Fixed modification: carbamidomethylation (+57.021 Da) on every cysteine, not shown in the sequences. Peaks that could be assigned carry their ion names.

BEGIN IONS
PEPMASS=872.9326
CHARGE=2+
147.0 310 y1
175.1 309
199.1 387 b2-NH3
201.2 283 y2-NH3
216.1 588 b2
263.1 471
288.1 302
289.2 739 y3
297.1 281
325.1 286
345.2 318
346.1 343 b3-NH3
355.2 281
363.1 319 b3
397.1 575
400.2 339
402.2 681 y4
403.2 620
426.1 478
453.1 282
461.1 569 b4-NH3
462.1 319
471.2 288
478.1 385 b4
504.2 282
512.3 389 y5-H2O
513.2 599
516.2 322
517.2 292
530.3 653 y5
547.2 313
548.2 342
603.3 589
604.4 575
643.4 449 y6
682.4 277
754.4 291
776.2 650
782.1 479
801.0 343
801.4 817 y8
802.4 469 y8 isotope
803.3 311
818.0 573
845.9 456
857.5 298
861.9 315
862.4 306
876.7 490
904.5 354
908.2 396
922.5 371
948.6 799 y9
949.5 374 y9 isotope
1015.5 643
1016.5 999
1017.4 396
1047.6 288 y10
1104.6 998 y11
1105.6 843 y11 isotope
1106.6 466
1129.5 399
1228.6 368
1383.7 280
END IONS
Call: TNM[Oxidation]DYGVFSALQLAAK, almost certain
Monoisotopic mass: 1743.8502 Da
Precursor error: +0.3 ppm
Explained intensity: 37%
Bond coverage: 12 of 15
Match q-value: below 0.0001
Source protein: Aminotransferase (Tery_1023, Q117C5)
Location: 268-283
Organism: Trichodesmium erythraeum
Observed mass: 1743.851 Da
Stretches of unproven order: T1-N2, S9-A10

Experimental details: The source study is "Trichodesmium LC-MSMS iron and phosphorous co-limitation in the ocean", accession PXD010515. The sample derives from Trichodesmium erythraeum IMS101. The sample: strain: IMS101. The protein sample was treated with trypsin for digestion. Source instrument: Orbitrap Fusion. Low-resolution MS/MS; allow 0.5 m/z on fragment masses.